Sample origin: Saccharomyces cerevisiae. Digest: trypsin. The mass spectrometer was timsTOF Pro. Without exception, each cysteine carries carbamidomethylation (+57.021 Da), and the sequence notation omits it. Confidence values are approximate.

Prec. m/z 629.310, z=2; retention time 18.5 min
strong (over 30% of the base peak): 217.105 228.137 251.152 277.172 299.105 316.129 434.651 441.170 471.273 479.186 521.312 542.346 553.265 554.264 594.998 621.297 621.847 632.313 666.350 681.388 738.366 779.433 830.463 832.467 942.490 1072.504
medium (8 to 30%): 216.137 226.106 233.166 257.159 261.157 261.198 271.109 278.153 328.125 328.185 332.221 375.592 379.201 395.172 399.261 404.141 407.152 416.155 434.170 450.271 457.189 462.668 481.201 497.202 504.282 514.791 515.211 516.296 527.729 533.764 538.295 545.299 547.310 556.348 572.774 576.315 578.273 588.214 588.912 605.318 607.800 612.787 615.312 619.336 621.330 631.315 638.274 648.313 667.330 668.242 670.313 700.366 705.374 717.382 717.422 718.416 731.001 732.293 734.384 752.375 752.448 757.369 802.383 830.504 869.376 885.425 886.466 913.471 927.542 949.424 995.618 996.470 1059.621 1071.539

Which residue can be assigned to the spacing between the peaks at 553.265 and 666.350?
The gap equals 113.085 and corresponds to leucine or isoleucine (L/I), which has a residue mass of 113.084.

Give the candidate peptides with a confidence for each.
WEYLLNYEK (confidence 99%)

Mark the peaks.
  553.265 y4
  666.350 y5 +L
  779.433 y6 +L
  942.490 y7 +Y
  1071.539 y8 +E
  316.129 b2 +WE
  479.186 b3 +Y
  705.374 b5 +LL
  802.383 b6-NH3

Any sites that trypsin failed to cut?
No missed sites.

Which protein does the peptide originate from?
Uncharacterized protein YOL098C (YOL098C, Q12496), residues 383 to 391.

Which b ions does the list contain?
b2, b3 and b5.